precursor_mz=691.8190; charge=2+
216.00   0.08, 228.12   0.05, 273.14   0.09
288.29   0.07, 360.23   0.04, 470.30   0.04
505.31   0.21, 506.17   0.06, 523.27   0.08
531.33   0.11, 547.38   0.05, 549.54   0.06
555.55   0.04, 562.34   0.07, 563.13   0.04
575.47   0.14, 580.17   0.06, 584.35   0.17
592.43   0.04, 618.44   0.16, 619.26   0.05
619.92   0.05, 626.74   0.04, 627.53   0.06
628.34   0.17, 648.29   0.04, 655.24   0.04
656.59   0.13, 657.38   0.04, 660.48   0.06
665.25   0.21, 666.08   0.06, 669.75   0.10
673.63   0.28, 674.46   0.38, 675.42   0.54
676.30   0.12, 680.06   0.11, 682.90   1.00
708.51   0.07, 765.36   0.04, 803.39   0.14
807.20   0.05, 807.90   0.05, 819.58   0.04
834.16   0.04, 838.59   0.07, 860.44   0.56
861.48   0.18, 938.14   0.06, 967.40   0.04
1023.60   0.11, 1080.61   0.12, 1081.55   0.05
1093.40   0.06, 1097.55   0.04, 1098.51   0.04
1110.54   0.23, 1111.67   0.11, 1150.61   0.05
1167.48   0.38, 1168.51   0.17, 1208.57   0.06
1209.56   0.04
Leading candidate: [+57.0215]-SQSYGQGSDQIR
Probability correct: 30%
Observed mass: 1381.623 Da
Assigned peaks: {"273.14": "b2", "288.29": "y2", "360.23": "b3", "505.31": "b4-H2O", "523.27": "b4", "531.33": "y4", "562.34": "b5-H2O", "580.17": "b5", "618.44": "y5", "619.26": "y5 isotope", "619.92": "y11++", "675.42": "y6", "676.30": "y6 isotope", "682.90": "p-H2O++", "765.36": "b7", "803.39": "y7", "860.44": "y8", "861.48": "y8 isotope", "967.40": "b9", "1023.60": "y9", "1110.54": "y10", "1111.67": "y10 isotope", "1208.57": "b11", "1209.56": "b11 isotope"}

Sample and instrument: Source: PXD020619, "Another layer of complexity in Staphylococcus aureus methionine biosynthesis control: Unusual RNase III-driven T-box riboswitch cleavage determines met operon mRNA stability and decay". The analysed material came from Staphylococcus aureus subsp. aureus str. Newman. Conditions of this sample: strain: Newman; material: cells; medium: chemically defined medium without methionine; treatment: methionine addition after methionine deprivation; dose: 10 mM methionine; time: 240 min after methionine addition; method: Orbitrap Elite, label-free. enzyme=trypsin. The fragmentation method was CID. Fragment tolerance: 0.5 m/z.